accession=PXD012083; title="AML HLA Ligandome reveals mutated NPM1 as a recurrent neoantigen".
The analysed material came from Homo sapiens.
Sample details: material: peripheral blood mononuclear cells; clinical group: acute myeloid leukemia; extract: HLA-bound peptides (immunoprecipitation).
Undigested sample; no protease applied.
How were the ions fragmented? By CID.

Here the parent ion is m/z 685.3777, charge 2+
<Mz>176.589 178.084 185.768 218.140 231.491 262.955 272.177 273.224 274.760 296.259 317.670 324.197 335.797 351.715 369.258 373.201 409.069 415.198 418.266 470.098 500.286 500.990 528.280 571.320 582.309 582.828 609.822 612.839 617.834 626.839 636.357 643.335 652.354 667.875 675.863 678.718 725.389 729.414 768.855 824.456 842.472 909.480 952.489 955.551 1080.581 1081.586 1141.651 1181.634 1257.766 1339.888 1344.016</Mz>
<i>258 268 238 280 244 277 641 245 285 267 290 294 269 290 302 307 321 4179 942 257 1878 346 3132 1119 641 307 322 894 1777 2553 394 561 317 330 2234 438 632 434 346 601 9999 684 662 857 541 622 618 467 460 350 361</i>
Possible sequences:
1. VEWIPNNVKTAV, probability 0.99
Modifications: none | Molecular formula: C63H100N16O18 | Calculated mass: 1368.7402 Da | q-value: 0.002 | Neutral mass: 1368.741 Da | Residues whose order the peaks leave open: V1-E2, P5-V8
Fragment matches: y8 842.472; b3 415.198; b4 528.280; b11++ 626.839; a4 500.286; b11-H2O++ 617.834; y10++ 571.320; y4 418.266; y9 955.551; b8 952.489; b10-H2O++ 582.309; b9 iso1 1081.586; y8-H2O 824.456; b9 1080.581; b10 1181.634